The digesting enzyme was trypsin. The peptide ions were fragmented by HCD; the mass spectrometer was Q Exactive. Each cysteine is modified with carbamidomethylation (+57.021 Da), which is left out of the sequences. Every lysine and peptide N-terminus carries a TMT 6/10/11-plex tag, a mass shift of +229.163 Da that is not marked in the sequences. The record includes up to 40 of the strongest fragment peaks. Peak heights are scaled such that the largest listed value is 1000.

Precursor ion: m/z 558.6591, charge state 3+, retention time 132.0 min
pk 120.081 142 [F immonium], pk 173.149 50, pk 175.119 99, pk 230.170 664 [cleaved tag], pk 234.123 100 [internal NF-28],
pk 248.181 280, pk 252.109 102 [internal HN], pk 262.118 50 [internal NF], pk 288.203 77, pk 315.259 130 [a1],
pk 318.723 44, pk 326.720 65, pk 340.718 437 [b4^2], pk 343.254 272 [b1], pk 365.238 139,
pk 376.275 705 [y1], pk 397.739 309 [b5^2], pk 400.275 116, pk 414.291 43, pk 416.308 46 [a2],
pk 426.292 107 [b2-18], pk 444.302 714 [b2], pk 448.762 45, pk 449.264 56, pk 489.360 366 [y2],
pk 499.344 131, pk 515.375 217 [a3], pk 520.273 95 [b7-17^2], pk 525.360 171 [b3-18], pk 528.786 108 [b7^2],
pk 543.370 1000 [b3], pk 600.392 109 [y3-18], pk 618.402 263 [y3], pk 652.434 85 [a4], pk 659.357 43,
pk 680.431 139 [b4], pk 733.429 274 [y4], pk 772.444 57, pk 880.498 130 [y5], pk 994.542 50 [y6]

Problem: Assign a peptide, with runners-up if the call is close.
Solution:
1. LTVHNFDELK	99%

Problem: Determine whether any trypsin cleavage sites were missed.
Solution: No, none.